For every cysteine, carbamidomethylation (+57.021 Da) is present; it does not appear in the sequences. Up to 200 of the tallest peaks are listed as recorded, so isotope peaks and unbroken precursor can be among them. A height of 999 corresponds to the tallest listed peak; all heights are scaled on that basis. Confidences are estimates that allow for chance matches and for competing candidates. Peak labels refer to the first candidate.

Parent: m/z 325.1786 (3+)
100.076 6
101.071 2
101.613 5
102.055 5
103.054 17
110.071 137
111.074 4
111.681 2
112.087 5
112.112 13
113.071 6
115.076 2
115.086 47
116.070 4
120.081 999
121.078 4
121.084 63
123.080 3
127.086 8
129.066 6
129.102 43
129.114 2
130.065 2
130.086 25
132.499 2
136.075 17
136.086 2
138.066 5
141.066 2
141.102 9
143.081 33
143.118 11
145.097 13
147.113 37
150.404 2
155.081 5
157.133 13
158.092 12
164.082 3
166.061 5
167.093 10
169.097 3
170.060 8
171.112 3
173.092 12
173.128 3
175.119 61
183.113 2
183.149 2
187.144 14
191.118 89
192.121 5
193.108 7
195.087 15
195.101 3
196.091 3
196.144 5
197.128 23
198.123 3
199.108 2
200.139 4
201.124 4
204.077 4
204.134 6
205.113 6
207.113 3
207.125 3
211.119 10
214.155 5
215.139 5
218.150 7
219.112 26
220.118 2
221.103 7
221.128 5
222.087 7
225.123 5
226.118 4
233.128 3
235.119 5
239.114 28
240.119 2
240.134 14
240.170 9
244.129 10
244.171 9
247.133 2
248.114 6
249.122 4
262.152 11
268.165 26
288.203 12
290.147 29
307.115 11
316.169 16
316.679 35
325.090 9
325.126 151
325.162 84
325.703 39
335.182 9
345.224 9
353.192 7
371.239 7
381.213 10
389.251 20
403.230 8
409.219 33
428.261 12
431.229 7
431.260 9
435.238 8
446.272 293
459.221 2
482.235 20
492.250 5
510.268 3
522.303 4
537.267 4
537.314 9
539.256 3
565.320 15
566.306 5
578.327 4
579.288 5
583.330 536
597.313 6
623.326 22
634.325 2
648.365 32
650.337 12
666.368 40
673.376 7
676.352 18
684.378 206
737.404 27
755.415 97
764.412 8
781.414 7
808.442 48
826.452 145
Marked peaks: y1 175.119, y2 288.203, y3 389.251, y4 446.272, y5 583.330, y6 684.378, y7 755.415, y8 826.452, b2 219.112, b3 290.147, y1-17 158.092, y3-18 371.239, y4-18 428.261, y5-18 565.320, y5-17 566.306, y6-18 666.368, y7-18 737.404, y8-18 808.442, a2 191.118, a3 262.152, int. AA-28 115.086, int. AA 143.081, int. AT-28 145.097, int. AT-18 155.081, int. HG-28 167.093, int. AT 173.092, int. TL-28 187.144, int. HG 195.087, int. TL-18 197.128, int. TH-28 211.119, int. TL 215.139, int. TH-18 221.103, int. AAT-18 226.118, int. TH 239.114, int. AAT 244.129, int. HGTL 409.219, imm. H 110.071, imm. R-17 112.087, imm. F 120.081, imm. R 129.114, imm. H 13C 111.074, imm. F 13C 121.084, a2 13C 192.121, int. HG 13C 196.091, b2 13C 220.118, int. TH 13C 240.119
Proposed peptides:
  FAATHGTLR	99%
Calculated monoisotopic mass: 972.5141 Da
Intensity explained: 76%
Observed mass: 972.514 Da

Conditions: Sample species: Nicotiana benthamiana. Recorded for this sample: material: leaf nuclear fractions and isolated Cajal bodies; extract: fluorescence-activated sorted nuclei and particles, crosslink reversed; method: label-free, Orbitrap Exploris 480, top20 HCD; pooled peak list. The proteins had been digested by trypsin. Charge deconvolution was applied to those fragments whose charge was readable.